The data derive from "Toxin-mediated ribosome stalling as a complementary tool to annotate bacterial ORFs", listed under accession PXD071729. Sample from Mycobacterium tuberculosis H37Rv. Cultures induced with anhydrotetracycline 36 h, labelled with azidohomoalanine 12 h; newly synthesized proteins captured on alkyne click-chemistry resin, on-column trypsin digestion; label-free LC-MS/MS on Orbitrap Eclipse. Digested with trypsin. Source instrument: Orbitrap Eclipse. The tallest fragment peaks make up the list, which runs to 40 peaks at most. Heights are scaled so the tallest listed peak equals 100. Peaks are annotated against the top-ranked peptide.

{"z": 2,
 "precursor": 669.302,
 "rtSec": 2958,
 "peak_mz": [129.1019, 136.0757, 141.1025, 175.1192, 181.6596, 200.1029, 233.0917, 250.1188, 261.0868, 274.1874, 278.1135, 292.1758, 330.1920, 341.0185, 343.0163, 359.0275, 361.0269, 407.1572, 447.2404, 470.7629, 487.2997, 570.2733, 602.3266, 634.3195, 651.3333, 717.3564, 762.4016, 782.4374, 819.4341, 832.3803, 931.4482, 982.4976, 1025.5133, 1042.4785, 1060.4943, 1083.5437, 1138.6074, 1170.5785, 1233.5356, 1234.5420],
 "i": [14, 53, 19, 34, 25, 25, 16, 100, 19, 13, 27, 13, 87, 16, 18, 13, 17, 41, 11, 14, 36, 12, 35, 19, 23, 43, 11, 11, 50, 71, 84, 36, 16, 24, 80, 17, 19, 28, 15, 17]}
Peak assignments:
* 175.1192 = y1
* 274.1874 = y2
* 487.2997 = y4
* 602.3266 = y5
* 717.3564 = y6
* 832.3803 = y7
* 931.4482 = y8
* 1060.4943 = y9
* 278.1135 = b2
* 407.1572 = b3
* 1042.4785 = y9-H2O
* 261.0868 = b2-NH3
* 250.1188 = a2
* 136.0757 = imm(Y)
Candidates:
- NYEVDDDNVVR - 99%
Modified residues: none
Calculated mass: 1336.5895 Da
Explained intensity: 54%
Backbone bonds with an ion: 8 of 10
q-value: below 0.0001
Protein match: Putative cytochrome P450 123 (cyp123, P9WPP5)
Taxon: Mycobacterium tuberculosis
Measured neutral mass: 1336.589 Da
Further peaks fit a co-eluting peptide: APSTYGGGLSVSSR (2+, m/z 669.84): y9 819.4341, y10 982.4976, y11 1083.5437, y12 1170.5785